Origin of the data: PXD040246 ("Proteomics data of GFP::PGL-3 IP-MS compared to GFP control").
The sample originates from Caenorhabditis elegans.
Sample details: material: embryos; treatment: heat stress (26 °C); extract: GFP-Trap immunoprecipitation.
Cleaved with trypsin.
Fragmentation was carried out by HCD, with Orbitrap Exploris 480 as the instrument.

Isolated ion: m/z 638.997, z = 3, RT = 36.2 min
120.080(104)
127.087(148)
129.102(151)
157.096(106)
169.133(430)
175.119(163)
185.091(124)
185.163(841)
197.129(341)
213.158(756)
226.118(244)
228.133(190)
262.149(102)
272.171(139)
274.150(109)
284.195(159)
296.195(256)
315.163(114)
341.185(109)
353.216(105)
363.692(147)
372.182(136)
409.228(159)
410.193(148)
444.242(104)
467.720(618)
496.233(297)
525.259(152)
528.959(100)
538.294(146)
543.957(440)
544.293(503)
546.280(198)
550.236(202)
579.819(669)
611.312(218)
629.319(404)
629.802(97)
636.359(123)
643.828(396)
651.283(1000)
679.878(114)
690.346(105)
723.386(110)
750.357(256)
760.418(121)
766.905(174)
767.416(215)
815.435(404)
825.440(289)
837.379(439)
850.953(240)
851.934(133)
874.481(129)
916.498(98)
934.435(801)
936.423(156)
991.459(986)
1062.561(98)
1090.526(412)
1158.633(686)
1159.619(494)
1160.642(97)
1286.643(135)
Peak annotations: 175.119 is y1+, 262.149 is y2+, 550.236 is y4+, 651.283 is y5+, 750.357 is y6+, 837.379 is y7+, 934.435 is y8+, 467.720 is y8++, 991.459 is y9+, 496.233 is y9++, 1090.526 is y10+, 1286.643 is y12+, 643.828 is y12++, 372.182 is b4+, 629.319 is b7+, 825.440 is b9+, 410.193 is y7-H2O++, 226.118 is b3-H2O+, 611.312 is b7-H2O+, 129.102 is int VG-CO, 157.096 is int VG, 169.133 is int VP-CO, 185.091 is int PS, 197.129 is int VP, 228.133 is int VQ, 296.195 is int VPV, 315.163 is int SVQ, 353.216 is int PVVG
Proposed peptide: GSVQSAVPVVGPSVTC[Carbamidomethyl]QSR
Match confidence: very strong, 99%
Modified residues: carbamidomethylation on C16
Elemental formula: C79H135N25O28S
Explained intensity: 51%
Backbone bonds with an ion: 11 of 18
From protein: Splicing factor U2AF 65 kDa subunit (uaf-1, P90978)
Protein positions: 166-184
Species: Caenorhabditis elegans
Neutral mass: 1913.969 Da
Order not shown by the fragments: G1-Q4, S5-V7, P8-V9, C16-Q17